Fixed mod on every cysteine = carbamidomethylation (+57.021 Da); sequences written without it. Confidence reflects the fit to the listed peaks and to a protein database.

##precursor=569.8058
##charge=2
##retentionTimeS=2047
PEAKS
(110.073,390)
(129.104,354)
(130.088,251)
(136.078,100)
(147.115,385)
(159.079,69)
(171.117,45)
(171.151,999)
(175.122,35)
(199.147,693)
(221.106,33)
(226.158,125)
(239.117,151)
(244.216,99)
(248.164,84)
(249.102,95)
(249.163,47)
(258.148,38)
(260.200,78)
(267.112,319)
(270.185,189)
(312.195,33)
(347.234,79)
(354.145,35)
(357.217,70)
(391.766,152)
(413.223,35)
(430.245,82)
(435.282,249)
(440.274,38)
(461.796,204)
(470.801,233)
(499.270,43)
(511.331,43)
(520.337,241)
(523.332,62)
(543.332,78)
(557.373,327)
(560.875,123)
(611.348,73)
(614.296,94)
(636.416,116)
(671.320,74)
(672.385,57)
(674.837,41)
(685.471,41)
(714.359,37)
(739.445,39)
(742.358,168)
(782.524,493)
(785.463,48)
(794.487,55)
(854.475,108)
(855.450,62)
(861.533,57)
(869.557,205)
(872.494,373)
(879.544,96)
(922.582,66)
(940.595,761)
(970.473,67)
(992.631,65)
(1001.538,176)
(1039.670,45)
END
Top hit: HESLELPASR, probability 99%
Elemental formula: C48H79N15O17 | Calculated monoisotopic mass: 1137.5778 Da | Explained intensity: 18% | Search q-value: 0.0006 | Observed mass: 1137.597 Da
Interpreted peaks: 110.073 (immonium H); 872.494 (y8); 267.112 (b2); 1001.538 (y9); 239.117 (a2); 249.102 (b2-H2O); 430.245 (y4); 543.332 (y5); 785.463 (y7); 354.145 (b3); 175.122 (y1); 413.223 (y4-NH3)
Probably mixed in: VVASPKPISIK [z=2] - 147.115 (y1); 199.147 (b2); 260.200 (y2); 270.185 (b3); 347.234 (y3); 357.217 (b4); 557.373 (y5); 685.471 (y6); 782.524 (y7); 869.557 (y8); 879.544 (b9); 940.595 (y9); 992.631 (b10); 1039.670 (y10)

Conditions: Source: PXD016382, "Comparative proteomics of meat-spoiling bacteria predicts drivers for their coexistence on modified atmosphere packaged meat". Recorded for this sample: material: bacterial cells; medium: meat simulation medium; time: exponential growth phase. The peptides come from proteins digested with trypsin. MS/MS on Q Exactive HF-X, fragmentation by HCD.